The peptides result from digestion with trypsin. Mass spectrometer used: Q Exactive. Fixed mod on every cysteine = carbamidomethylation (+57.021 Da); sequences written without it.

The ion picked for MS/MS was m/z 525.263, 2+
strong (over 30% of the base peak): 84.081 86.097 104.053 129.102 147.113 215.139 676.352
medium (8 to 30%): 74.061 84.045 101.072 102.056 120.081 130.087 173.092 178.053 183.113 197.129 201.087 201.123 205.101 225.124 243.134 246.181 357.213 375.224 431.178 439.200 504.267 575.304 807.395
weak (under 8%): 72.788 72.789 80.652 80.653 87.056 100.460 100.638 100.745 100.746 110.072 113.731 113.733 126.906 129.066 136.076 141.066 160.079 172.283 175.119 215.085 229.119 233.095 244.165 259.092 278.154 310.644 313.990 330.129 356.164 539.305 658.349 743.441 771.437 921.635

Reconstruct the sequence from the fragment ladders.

Precursor at m/z 525.263 and 2+, hence neutral mass 1048.511 Da.

The y-ion series, read from the C-terminus, with a start of 19.018 (water plus a proton):
y1 147.113: +128.095 = K
y2 246.181: +99.068 = V
y3 375.224: +129.043 = E
y4 504.267: +129.043 = E
y5 575.304: +71.037 = A
y6 676.352: +101.048 = T
y7 807.395: +131.043 = M
Difference between MH+ and the last y ion: 242.12 = a gap, perhaps E + L/I, or K + N

These singly charged ions give only part of the sequence: [gap 242.12]MTAEEVK.

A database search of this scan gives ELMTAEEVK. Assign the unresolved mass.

The gap of 242.12 is EL, calculated 242.127.
Calculated mass 1048.511 Da; observed 1048.511 Da.

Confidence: very strong, 99%
Peak assignments: Imm-M = 104.053 | a_2 = 215.139 | Imm-L/I = 86.097 | y_1-H2O = 129.102 | Imm-K-NH3 = 84.081 | y_1 = 147.113 | y_6 = 676.352 | y_2 = 246.181 | y_1-NH3 = 130.087 | y_5 = 575.304 | a_1 = 102.056 | Imm-E-H2O = 84.045 | y_7 = 807.395 | Imm-T = 74.061 | internal-EV-CO = 201.123 | b_2 = 243.134 | y_4 = 504.267 | internal-TAEE = 431.178 | b_2-H2O = 225.124 | y_3 = 375.224 | y_3-H2O = 357.213 | internal-MT-CO = 205.101 | internal-AE = 201.087 | internal-TA = 173.092 | internal-MT = 233.095 | b_3-H2O = 356.164 | internal-MT-H2O = 215.085 | internal-AEE = 330.129 | internal-EV = 229.119 | internal-EE = 259.092